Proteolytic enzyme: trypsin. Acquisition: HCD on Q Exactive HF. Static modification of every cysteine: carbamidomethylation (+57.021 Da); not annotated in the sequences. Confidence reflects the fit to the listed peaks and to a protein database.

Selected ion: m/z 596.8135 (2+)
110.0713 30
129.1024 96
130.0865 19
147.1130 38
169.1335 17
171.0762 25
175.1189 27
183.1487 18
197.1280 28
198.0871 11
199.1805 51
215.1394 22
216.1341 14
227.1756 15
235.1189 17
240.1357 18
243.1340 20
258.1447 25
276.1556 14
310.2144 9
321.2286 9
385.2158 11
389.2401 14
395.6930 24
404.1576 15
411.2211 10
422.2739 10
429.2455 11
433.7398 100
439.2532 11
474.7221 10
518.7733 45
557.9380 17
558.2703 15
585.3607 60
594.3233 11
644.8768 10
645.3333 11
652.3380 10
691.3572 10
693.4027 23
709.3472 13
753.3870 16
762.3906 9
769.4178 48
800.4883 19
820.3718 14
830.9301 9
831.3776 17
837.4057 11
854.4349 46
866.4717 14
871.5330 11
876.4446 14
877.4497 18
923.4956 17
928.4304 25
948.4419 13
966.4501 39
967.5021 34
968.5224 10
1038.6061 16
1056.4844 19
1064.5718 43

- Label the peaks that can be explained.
  m/z 147.11: y(1) +K
m/z 422.27: y(3) +KF
m/z 594.32: y(5) +GD
m/z 709.35: y(6) +D
m/z 837.41: y(7) +Q
m/z 966.45: y(8) +E
m/z 227.18: b(2) +II
m/z 129.10: y(1)-18
m/z 130.09: y(1)-17
m/z 820.37: y(7)-17
m/z 948.44: y(8)-18
m/z 474.72: y(8)-18^2
m/z 199.18: a(2)

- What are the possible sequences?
  IIEQDGDKFK 0.99

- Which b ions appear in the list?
  b2.

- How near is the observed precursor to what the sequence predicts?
  The expected m/z is 596.8141, making the error -0.9 ppm.

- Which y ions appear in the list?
  y1, y3, y5, y6, y7 and y8.

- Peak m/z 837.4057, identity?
  mz=837.4057; ion=y(7); description=the last 7 residues (QDGDKFK), charge 1+